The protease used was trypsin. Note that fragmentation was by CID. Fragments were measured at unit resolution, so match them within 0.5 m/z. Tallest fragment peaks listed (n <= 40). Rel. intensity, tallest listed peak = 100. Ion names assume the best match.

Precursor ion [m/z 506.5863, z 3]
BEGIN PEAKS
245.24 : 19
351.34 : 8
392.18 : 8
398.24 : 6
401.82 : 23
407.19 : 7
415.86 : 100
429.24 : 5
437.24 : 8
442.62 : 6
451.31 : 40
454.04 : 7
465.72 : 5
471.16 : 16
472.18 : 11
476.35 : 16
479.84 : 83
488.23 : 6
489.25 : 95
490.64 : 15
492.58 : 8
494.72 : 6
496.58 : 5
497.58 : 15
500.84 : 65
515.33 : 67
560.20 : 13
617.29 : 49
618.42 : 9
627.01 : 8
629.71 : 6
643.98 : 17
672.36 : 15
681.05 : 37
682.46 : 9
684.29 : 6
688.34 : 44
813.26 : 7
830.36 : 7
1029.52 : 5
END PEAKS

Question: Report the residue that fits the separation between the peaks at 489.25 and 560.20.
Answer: Spacing 70.95 -> alanine (A), residue mass 71.04.

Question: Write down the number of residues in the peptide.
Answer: It has 14 residues.

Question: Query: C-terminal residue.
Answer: Arginine (R)

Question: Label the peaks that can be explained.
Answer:
- b7²⁺, 415.86
- y4, 489.25
- b9²⁺, 479.84
- b10²⁺, 515.33
- precursor-H2O³⁺, 500.84
- y6, 617.29
- y7, 688.34
- b8²⁺, 451.31
- y4²⁺, 245.24
- b12²⁺, 643.98
- b13²⁺, 672.36
- y5, 560.20
- y6+i, 618.42
- b6²⁺, 351.34
- y3, 392.18
- b7, 830.36
- b6-NH3, 684.29
- b10, 1029.52

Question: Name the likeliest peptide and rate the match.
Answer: (tmt)-RGGGSGEAGAPC(cam)GR
Assignment confidence: very strong, 99%

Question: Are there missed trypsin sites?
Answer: Total missed: 1 (after R1).

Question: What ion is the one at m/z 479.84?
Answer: m/z 479.84 is identified as b9²⁺, representing the first 9 residues (RGGGSGEAG), charge 2+.